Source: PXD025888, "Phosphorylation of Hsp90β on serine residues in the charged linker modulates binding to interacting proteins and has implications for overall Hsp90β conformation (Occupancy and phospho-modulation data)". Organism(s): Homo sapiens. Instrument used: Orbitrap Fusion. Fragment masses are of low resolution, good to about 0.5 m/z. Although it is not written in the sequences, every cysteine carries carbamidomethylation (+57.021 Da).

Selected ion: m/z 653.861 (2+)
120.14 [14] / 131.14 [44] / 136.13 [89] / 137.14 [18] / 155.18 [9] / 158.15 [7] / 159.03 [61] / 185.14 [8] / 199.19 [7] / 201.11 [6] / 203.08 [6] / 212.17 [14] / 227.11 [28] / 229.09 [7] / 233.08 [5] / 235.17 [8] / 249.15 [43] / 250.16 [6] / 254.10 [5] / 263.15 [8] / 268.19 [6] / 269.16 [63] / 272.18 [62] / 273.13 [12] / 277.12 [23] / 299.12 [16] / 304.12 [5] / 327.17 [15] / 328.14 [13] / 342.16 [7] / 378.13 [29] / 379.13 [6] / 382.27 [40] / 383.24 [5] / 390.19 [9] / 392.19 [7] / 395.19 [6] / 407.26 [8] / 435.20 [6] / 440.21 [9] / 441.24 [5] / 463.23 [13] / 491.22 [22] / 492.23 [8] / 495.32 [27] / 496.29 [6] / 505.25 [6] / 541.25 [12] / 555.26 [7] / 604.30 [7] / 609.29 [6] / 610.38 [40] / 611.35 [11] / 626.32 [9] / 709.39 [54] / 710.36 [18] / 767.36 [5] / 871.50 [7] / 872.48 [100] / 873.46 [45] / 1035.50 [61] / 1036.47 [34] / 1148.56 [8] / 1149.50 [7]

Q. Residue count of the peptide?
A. Residues: 12.

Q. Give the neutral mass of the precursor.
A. Computed: 1305.707 Da. Method: (m/z − 1.00728) × 2.

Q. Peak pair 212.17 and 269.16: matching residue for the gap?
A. The two peaks differ by 56.99; this matches glycine (G), residue mass 57.02.

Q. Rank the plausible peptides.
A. SALYYVDLIGGK(+8.01)
Posterior probability: 99%

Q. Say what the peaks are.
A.
- y1, 155.18
- y2, 212.17
- y3, 269.16
- y4, 382.27
- y5, 495.32
- y6, 610.38
- y7, 709.39
- y8, 872.48
- y9, 1035.50
- y10, 1148.56
- b2, 159.03
- b3, 272.18
- b4, 435.20
- b3-18, 254.10
- a2, 131.14
- a4, 407.26
- imm Y, 136.13
- y4 iso1, 383.24
- y5 iso1, 496.29
- y6 iso1, 611.35
- y7 iso1, 710.36
- y8 iso1, 873.46
- y9 iso1, 1036.47

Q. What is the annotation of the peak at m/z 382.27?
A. m/z 382.27 = y4; the last 4 residues (IGGK), charge 1+.